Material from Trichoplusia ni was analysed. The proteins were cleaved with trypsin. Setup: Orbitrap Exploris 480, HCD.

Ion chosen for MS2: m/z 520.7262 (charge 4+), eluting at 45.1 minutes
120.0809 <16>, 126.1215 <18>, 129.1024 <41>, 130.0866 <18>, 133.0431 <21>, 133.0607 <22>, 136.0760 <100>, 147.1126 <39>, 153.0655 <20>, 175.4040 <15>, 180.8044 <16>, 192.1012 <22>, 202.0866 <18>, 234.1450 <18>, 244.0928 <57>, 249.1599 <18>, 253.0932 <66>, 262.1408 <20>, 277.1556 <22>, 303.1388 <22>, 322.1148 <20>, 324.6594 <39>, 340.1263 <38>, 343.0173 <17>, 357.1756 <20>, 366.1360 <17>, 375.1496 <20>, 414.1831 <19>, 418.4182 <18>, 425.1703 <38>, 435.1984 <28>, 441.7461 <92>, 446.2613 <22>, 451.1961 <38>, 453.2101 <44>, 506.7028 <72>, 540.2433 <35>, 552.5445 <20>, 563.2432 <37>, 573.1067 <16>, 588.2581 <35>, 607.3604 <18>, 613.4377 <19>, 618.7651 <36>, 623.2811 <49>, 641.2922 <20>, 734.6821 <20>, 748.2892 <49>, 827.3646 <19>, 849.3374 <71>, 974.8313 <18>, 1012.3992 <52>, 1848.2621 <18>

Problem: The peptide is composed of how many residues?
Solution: 18 amino acid residues.

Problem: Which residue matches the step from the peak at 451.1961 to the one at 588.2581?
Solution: Subtraction gives 137.0620, which matches the residue mass of histidine (H) (137.0589).

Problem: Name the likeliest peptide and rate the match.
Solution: DHSLSTADQLYTC[Carbamidomethyl]HGC[Carbamidomethyl]SK
How sure: 0.99
Lower-ranked matches: none found

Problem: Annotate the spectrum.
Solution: 147.1126 = y1 +K | 234.1450 = y2 +S | 451.1961 = y4 +GC[Carbamidomethyl] | 588.2581 = y5 +H | 748.2892 = y6 +C[Carbamidomethyl] | 849.3374 = y7 +T | 425.1703 = y7(2+) | 1012.3992 = y8 +Y | 506.7028 = y8(2+) | 563.2432 = y9(2+) +L | 253.0932 = b2 +DH | 340.1263 = b3 +S | 453.2101 = b4 +L | 540.2433 = b5 +S | 641.2922 = b6 +T | 827.3646 = b8 +AD | 414.1831 = b8(2+) | 129.1024 = y1-H2O | 130.0866 = y1-NH3 | 366.1360 = y6-NH3(2+) | 618.7651 = y10-NH3(2+) | 322.1148 = b3-H2O | 435.1984 = b4-H2O | 623.2811 = b6-H2O | 244.0928 = internal DQ | 249.1599 = internal LY-CO | 277.1556 = internal LY | 357.1756 = internal DQL | 375.1496 = internal STAD | 133.0431 = Imm-C(cam) | 136.0760 = Imm-Y

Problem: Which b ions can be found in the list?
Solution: b2, b3, b4, b5, b6 and b8.

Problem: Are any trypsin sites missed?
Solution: No, none.

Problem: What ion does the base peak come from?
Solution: m/z: 136.0760 | Ion: Imm-Y | Description: the immonium ion of tyrosine

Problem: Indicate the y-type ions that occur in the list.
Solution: y1, y2, y4, y5, y6, y7, y8 and y9.